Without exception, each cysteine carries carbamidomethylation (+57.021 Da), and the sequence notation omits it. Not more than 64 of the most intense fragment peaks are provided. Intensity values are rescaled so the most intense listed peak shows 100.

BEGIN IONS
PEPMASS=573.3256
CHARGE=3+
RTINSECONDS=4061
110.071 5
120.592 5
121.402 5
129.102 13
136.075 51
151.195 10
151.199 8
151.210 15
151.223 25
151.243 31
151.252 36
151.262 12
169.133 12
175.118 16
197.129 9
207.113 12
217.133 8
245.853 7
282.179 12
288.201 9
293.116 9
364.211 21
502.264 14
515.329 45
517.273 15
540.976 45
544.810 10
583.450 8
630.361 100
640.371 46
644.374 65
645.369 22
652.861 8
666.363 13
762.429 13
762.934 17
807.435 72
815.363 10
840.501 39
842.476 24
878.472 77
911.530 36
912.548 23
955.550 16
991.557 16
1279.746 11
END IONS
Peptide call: KPGAYLPLAYENILR
Assignment confidence: 99%
Lower-ranked matches: -
Modifications: none
Elemental formula: C81H128N20O21
Theoretical neutral mass: 1716.9563 Da
Matched intensity: 56%
Bonds covered: 9 of 14
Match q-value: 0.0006
Precursor neutral mass: 1716.955 Da
Residues whose order the peaks leave open: K1-Y5, N12-I13
Matched peaks: {"immonium Y": 136.075, "y1": 175.118, "int. PLA": 282.179, "y2": 288.201, "int. YE": 293.116, "b7^2+": 364.211, "int. PGAYL": 502.264, "y4": 515.329, "b5": 517.273, "y9^2+": 544.810, "b6": 630.361, "y5": 644.374, "y6": 807.435, "b8": 840.501, "y7": 878.472, "b9": 911.530, "y8": 991.557}

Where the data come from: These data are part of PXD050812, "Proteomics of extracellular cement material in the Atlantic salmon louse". The sample analysed here came from Lepeophtheirus salmonis. Cement dissected from adult female lice, SDS-PAGE with colloidal Coomassie, 100 kDa band excised, in-gel reduction, alkylation and trypsin digestion; nanoLC C18 Orbitrap Eclipse with FAIMS, DDA. Experimental condition: material: cement (egg string material); time: adult female; extract: SDS-PAGE gel band at 100 kDa. Protease used: trypsin. Mass spectrometer: Orbitrap Eclipse. Fragmentation method: HCD.